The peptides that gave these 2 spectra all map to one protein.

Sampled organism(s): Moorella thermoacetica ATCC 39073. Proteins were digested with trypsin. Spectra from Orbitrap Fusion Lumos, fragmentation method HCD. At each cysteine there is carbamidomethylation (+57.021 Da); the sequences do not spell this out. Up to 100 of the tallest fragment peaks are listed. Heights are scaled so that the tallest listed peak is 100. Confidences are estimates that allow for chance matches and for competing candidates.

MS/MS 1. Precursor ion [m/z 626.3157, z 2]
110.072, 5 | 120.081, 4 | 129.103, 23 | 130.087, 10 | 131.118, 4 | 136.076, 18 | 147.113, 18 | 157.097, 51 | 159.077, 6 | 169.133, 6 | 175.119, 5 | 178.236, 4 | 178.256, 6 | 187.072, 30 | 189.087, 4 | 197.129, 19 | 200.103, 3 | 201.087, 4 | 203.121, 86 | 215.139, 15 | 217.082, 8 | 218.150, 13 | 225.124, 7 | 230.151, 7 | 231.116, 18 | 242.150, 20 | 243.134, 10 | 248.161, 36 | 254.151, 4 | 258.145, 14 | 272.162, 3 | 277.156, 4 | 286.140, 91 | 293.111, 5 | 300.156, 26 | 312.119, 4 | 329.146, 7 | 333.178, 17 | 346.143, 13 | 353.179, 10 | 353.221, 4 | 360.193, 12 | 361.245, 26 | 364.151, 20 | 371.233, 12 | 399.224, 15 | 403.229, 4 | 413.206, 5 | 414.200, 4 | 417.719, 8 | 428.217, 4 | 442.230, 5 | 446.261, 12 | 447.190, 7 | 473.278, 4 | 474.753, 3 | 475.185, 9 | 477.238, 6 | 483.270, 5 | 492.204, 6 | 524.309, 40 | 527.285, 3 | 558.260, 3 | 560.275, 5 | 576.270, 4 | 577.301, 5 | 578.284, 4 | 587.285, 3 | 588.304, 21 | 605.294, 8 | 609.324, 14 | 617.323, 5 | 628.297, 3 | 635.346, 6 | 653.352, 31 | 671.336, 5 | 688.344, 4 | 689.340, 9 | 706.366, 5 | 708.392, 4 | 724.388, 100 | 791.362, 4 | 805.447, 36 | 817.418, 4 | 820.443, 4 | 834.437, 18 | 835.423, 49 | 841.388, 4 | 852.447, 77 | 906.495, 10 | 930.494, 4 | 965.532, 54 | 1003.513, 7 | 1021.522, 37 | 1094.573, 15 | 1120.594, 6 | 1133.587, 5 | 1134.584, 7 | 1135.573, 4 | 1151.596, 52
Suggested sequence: MVDTPVYLN[+0.9840]AK
Estimated confidence: confident
Next best: none
Interpreted peaks: y1-H2O 129.103, y1-NH3 130.087, Y immonium 136.076, y1 147.113, a2 203.121, y2 218.150, b2 231.116, internal LN[+0.9840]A 300.156, y3 333.178, b3 346.143, internal PVY 360.193, y7++ 403.229, internal VDTP 413.206, y4 446.261, b4 447.190, internal PVYL 473.278, internal PVYLN[+0.9840] 588.304, y5 609.324, y6 708.392, y7 805.447, y8 906.495, y9-H2O 1003.513, y9 1021.522, y10 1120.594

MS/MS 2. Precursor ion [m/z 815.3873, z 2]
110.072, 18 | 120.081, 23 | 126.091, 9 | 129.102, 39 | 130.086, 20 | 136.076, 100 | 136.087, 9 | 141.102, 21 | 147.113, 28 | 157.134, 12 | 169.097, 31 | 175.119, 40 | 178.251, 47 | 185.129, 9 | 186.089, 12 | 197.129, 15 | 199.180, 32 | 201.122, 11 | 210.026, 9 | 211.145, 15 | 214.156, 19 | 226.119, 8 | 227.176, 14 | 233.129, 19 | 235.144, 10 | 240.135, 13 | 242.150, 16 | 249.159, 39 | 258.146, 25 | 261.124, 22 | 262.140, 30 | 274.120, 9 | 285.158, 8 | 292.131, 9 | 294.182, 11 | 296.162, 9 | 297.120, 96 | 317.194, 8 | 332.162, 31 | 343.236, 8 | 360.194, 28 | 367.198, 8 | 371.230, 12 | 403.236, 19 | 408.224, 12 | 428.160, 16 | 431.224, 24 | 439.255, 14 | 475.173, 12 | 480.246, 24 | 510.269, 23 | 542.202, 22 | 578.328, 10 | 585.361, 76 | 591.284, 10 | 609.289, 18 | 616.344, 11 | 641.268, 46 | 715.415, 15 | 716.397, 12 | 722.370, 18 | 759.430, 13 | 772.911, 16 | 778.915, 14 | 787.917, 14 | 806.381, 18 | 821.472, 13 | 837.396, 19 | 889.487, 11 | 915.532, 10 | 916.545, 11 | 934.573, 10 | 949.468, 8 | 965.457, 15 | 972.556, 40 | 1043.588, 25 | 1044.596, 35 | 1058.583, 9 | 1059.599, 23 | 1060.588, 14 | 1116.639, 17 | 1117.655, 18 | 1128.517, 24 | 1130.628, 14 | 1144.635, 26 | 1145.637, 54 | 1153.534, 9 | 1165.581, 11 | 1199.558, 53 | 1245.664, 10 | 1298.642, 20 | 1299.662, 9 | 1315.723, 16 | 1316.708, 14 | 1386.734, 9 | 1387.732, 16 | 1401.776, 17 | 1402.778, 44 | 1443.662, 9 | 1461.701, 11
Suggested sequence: APYVAYQDLEGFEK
Estimated confidence: fairly confident
Next best: none
Interpreted peaks: F immonium 120.081, y1-H2O 129.102, y1-NH3 130.086, Y immonium 136.076, a2 141.102, y1 147.113, b2 169.097, y2-H2O 258.146, b3 332.162, internal PYV 360.194, a4 403.236, b4 431.224, y4 480.246, y5-H2O 591.284, y5 609.289, y6 722.370, parent-H2O++ 806.381, y7 837.396, y8 965.457, y9 1128.517, y10 1199.558, y11 1298.642, y12-H2O 1443.662, y12 1461.701

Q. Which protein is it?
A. Citrate lyase (Moth_0400, Q2RLF5).

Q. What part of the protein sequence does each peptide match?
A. APYVAYQDLEGFEK (193-206), MVDTPVYLNAK (269-279).

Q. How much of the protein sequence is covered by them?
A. The sequence coverage is 25 of 298 residues, equal to 8%.